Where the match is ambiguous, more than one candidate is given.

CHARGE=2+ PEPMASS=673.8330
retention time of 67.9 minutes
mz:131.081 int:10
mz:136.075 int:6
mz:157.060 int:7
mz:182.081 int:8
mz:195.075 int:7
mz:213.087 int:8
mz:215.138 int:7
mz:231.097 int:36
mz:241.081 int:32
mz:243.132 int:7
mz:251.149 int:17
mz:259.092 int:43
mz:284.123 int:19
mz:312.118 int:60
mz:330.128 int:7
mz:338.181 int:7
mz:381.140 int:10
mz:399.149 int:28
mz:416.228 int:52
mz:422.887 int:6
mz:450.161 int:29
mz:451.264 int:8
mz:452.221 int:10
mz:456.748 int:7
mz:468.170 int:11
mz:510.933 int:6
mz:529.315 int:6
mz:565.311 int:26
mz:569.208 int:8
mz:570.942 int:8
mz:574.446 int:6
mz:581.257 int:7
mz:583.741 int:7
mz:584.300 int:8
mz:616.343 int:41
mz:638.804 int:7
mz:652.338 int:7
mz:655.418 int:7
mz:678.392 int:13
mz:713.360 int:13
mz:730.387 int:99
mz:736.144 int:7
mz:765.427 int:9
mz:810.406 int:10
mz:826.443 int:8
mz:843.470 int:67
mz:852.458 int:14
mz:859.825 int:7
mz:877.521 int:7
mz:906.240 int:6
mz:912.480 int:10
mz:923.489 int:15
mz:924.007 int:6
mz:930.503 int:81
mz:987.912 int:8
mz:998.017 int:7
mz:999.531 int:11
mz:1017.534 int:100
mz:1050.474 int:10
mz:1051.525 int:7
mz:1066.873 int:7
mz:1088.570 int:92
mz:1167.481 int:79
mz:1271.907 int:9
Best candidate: EEASSLNSLHLF
ID confidence: confident, 99%
Not ruled out: n/a
Modifications: none
Formula: C59H91N15O21
Calculated monoisotopic mass: 1345.6514 Da
Precursor error: +0.0 ppm
Bonds covered: 8 of 11
Residues the ladder does not order: H10-F12
Matched peaks: 231.097 is a2; 241.081 is b2-18; 251.149 is internal LH; 259.092 is b2; 312.118 is b3-18; 330.128 is b3; 338.181 is internal SLH; 399.149 is b4-18; 416.228 is y3; 451.264 is internal SLHL; 452.221 is internal NSLH; 456.748 is y8-18^2; 529.315 is y4; 616.343 is y5; 713.360 is y6-17; 730.387 is y6; 826.443 is y7-17; 843.470 is y7; 930.503 is y8; 999.531 is y9-18; 1017.534 is y9; 1050.474 is b10-18; 1088.570 is y10

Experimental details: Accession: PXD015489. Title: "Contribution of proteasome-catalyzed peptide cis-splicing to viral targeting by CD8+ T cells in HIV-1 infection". The origin of the sample is Homo sapiens. Sample details: strain: C8166; material: T cell line cells; treatment: HIV-1 IIIB infection; extract: HLA class I-bound peptides (W6/32 immunoprecipitation). Protease: none. MS instrument: Orbitrap Fusion Lumos.